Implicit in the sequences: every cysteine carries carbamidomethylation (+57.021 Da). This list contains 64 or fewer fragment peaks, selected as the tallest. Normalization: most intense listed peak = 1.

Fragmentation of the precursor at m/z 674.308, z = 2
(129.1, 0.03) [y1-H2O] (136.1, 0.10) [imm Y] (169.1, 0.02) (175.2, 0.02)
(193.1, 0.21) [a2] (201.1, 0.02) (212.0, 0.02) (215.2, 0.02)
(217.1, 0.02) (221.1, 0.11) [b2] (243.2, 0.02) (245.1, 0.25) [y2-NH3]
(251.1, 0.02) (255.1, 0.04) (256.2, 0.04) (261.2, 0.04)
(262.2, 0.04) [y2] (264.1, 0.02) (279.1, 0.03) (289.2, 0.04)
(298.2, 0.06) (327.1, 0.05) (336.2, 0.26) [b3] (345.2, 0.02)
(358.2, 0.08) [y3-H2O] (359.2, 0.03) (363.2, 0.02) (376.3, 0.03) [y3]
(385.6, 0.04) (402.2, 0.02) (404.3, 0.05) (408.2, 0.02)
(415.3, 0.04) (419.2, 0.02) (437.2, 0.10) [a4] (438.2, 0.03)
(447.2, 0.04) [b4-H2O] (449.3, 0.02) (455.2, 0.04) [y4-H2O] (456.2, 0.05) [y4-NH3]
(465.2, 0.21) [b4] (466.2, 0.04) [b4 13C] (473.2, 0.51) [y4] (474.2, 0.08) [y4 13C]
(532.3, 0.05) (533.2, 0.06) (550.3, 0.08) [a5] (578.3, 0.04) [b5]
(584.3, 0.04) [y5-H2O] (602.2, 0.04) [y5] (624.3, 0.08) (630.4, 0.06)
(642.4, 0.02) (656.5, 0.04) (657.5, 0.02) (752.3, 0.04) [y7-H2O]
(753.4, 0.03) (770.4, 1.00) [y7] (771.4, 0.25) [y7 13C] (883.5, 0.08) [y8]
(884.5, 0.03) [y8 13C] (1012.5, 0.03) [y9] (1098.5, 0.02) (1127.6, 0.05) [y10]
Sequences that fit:
* GYDEIPAEPNDK (prob. 99%)
Mods: none
Molecular formula: C58H86N14O23
Share of listed intensity explained: 76%
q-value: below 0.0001
From protein: Titin (TTN, Q8WZ42)
Protein's organism: Homo sapiens
Neutral mass: 1346.601 Da
Residues whose order the peaks leave open: G1-Y2, P6-A7, D11-K12

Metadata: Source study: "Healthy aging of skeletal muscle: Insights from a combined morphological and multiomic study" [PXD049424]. The specimen is from Homo sapiens. Sample details: material: skeletal muscle biopsy; clinical group: healthy (no neuromuscular disorder); extract: whole tissue protein lysate, tryptic digest. Protease used: trypsin. Mass spectrometer Orbitrap Fusion Lumos, fragmentation HCD. MS2 resolution: low (0.5 m/z tolerance).